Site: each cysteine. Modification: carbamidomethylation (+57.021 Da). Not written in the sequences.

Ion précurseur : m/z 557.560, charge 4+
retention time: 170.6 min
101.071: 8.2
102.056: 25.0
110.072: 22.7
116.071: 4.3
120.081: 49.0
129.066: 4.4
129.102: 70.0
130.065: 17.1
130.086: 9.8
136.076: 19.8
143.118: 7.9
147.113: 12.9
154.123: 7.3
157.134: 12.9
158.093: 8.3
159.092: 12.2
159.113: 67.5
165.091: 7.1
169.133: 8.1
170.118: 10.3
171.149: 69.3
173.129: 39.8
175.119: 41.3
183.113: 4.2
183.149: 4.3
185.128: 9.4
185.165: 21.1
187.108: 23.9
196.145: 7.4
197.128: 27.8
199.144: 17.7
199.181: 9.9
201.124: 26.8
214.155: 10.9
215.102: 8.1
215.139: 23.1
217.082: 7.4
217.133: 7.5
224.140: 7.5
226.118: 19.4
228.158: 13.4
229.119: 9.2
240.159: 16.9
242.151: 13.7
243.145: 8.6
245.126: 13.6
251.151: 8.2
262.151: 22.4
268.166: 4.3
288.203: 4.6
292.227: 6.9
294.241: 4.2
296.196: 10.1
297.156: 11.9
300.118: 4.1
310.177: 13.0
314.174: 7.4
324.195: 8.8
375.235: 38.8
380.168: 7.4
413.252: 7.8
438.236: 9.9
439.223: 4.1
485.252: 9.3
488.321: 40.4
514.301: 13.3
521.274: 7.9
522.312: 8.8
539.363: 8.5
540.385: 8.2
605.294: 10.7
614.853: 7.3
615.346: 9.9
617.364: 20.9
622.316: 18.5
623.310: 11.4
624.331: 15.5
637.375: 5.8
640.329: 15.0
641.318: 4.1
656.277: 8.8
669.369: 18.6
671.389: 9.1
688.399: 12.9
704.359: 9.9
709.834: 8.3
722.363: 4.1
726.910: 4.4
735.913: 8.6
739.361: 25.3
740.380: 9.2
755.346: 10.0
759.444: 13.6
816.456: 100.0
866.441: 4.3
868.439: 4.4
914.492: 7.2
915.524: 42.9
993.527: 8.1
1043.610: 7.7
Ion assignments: 101.071 a1, 102.056 imm E, 158.093 y1-NH3, 175.119 y1, 214.155 a2, 224.140 b2-H2O, 242.151 b2, 245.126 y2-NH3, 262.151 y2, 324.195 b3-NH3, 375.235 y3, 413.252 int. ANKV, 438.236 b4-H2O, 439.223 b4-NH3, 488.321 y4, 522.312 y10 2+, 614.853 y12 2+, 617.364 y5, 640.329 b6-H2O, 641.318 b6-NH3, 671.389 y13 2+, 688.399 y6, 726.910 y14-H2O 2+, 735.913 y14 2+, 740.380 b7-NH3, 759.444 y7, 816.456 y8, 868.439 b8-H2O, 915.524 y9, 993.527 y19 2+, 1043.610 y10
Match: QLVDTTVELANKVGAAEIISR, probability 90%
Calculated mass: 2226.2220 Da
Cleavages seen: 14 of 20
Protein: Splicing factor 3B subunit 1 (SF3B1, O75533)
Protein positions: 832-852
Organism: Homo sapiens

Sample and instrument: Taxon: Homo sapiens. The sample: material: peripheral blood mononuclear cells; treatment: inflammatory stimulation; extract: nuclear proteins; method: Q Exactive LC-MS/MS. Digestion: trypsin. Fragmentation type: HCD.